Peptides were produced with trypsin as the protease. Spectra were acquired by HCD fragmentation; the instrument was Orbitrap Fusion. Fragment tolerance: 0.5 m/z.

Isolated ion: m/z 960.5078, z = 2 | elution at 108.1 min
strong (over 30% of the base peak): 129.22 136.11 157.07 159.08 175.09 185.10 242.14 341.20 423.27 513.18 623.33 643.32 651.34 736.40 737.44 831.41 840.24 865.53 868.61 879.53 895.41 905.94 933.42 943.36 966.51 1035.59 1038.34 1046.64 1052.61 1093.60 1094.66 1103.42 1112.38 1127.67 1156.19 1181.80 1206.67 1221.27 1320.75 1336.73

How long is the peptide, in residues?
Number of residues: 17.

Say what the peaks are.
* 423.27 = y3 +FEK
* 623.33 = y5 +SL
* 736.40 = y6 +I
* 865.53 = y7 +E
* 1093.60 = y9 +DI
* 1206.67 = y10 +I
* 1320.75 = y11 +N
* 840.24 = y14^2+ +PFN
* 868.61 = y15^2+ +G
* 185.10 = b2 +AI
* 242.14 = b3 +G
* 157.07 = a2
* 1094.66 = y9 13C

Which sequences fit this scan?
1) AIGPFNNIDIEISLFEK - 0.99

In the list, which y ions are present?
y3, y5, y6, y7, y9, y10, y11, y14 and y15.

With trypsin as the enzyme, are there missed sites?
It has none.

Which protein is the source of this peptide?
Structural maintenance of chromosomes flexible hinge domain-containing protein 1 (Smchd1, Q6P5D8), residues 367 to 383.

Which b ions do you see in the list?
b2 and b3.